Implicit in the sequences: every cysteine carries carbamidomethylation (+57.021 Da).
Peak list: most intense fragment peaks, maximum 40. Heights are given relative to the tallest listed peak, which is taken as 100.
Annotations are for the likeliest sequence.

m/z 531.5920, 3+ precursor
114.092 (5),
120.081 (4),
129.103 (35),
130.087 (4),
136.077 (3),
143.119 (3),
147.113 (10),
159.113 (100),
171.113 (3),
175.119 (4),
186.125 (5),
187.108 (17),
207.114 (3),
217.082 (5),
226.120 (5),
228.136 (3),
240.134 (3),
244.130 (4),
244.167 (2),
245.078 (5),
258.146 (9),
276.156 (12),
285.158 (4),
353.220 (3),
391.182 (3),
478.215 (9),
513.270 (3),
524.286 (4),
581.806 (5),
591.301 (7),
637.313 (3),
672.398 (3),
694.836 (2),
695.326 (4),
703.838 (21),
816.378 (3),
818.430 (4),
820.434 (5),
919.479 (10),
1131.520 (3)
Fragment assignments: 129.103 -> y1-H2O, 130.087 -> y1-NH3, 147.113 -> y1, 159.113 -> a2, 187.108 -> b2, 217.082 -> int. DE-CO, 228.136 -> int. NL, 244.130 -> int. DK, 245.078 -> int. DE, 258.146 -> y2-H2O, 276.156 -> y2, 391.182 -> y3, 478.215 -> y4, 524.286 -> y9++, 581.806 -> y10++, 591.301 -> y5, 637.313 -> y11-H2O++, 694.836 -> y12-H2O++, 695.326 -> y12-NH3++, 703.838 -> y12++, 818.430 -> y7, 919.479 -> y8
Proposed sequence: SVDEDKTNLLSDEK
Assignment confidence: secure
Molecular formula: C65H109N17O29
Calculated mass: 1591.7577 Da
Precursor error: -2.2 ppm
Explained intensity: 82%
Bond coverage: 10 of 13
Order taken from the database: S1-V2, D3-E4, N8-L9

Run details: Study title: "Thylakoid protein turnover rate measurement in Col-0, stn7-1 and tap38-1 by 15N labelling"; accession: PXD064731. The origin of the sample is Arabidopsis thaliana. Digestion of the proteins employed trypsin. The measurements used Orbitrap Exploris 240 as the mass spectrometer and HCD for fragmentation.